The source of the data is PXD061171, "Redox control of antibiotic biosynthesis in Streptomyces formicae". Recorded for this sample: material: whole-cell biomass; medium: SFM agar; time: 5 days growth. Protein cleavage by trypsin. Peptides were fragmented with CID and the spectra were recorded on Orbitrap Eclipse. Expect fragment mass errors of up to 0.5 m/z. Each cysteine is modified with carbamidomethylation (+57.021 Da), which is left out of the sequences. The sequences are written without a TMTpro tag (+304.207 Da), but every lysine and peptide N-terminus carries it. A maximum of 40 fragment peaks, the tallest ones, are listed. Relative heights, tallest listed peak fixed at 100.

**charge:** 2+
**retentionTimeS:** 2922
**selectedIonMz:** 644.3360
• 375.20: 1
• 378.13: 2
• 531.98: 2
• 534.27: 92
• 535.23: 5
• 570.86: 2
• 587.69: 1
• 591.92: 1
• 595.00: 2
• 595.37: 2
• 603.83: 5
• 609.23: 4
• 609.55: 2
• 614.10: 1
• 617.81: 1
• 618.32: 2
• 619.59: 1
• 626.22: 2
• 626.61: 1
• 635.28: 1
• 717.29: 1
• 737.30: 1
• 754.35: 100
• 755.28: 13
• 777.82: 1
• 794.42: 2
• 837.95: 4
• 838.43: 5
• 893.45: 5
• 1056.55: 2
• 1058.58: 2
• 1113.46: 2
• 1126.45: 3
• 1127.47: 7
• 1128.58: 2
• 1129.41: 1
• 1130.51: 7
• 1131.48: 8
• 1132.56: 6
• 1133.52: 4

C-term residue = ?
Arginine [R].

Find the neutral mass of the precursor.
1286.657 Da. Working: subtract the proton mass 1.00728 from the m/z, then multiply by 2.

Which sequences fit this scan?
GGDPYVYGR
Estimated confidence: 0.99
Next best: nothing close

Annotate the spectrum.
y6 = 754.35; b3 = 534.27; b5 = 794.42; b6 = 893.45; b7 = 1056.55; b3 iso1 = 535.23; y6 iso1 = 755.28

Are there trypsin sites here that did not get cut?
Zero missed sites.

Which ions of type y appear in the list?
y6.

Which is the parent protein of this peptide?
Siroheme synthase (KY5_1339c, A0A291Q4C4), residues 255 to 263.